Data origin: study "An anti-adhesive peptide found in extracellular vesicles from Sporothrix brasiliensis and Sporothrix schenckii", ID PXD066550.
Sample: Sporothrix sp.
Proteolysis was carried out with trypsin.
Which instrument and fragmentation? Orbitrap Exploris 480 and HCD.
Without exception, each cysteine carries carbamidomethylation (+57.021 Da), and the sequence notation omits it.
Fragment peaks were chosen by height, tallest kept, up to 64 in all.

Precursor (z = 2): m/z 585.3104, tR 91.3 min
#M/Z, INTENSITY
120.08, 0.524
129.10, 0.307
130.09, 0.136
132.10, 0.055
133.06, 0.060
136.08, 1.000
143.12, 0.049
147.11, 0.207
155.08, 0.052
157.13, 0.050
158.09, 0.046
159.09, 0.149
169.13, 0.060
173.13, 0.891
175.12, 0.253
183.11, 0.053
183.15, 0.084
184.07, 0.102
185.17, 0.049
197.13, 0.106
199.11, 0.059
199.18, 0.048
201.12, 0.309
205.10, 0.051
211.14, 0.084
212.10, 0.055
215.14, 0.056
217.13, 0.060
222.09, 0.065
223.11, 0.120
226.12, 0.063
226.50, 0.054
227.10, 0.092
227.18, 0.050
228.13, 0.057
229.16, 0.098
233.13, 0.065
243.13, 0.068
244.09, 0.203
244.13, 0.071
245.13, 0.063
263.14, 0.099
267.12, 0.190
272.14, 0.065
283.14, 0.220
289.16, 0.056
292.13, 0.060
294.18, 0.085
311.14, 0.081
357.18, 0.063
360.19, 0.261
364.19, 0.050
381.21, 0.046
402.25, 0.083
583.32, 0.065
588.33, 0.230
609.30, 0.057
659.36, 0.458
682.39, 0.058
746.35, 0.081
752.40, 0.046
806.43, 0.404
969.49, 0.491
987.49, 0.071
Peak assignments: y1 +R = 175.12 | y2 +N = 289.16 | y3 +L = 402.25 | y4 +W = 588.33 | y5 +A = 659.36 | y6 +F = 806.43 | y7 +Y = 969.49 | b2 +SI = 201.12 | b3 +Y = 364.19 | y1-NH3 = 158.09 | y2-NH3 = 272.14 | b2-H2O = 183.11 | a2 = 173.13 | LN internal = 228.13 | YF-CO internal = 283.14 | YF internal = 311.14 | immonium F = 120.08 | immonium Y = 136.08 | immonium W = 159.09
Interpretation: SIYFAWLNR
How sure: 0.99
Not ruled out: none found
Modified residues: none; Formula: C57H80N14O13; Mass error: +2.8 ppm; Intensity explained: 58%; Cleavages seen: 7 of 8; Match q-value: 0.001; Order taken from the database: S1-I2